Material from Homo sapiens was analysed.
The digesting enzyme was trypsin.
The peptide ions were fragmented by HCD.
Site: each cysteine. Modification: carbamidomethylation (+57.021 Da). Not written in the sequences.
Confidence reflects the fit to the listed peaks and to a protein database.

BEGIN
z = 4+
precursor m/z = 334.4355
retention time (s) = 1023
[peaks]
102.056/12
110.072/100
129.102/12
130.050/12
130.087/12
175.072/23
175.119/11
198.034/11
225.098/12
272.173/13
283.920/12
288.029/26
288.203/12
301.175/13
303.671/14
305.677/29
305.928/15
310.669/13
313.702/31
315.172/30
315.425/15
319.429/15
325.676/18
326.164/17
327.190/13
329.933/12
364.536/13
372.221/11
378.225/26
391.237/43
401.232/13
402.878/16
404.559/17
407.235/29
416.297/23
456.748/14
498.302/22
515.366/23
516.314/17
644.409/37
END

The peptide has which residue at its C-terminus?
Lysine, written K.

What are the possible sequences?
DSHTLHEVLRK [99%]

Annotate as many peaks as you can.
102.056,imm E
110.072,imm H
129.102,y1-H2O
130.087,y1-NH3
175.072,a2
225.098,int. SH
283.920,y9++++
305.677,y10++++
305.928,y10++++ iso1
313.702,y5-H2O++
329.933,precursor-H2O++++
378.225,y9+++
391.237,y6++
407.235,y10+++
416.297,y3
498.302,y8++
515.366,y4
644.409,y5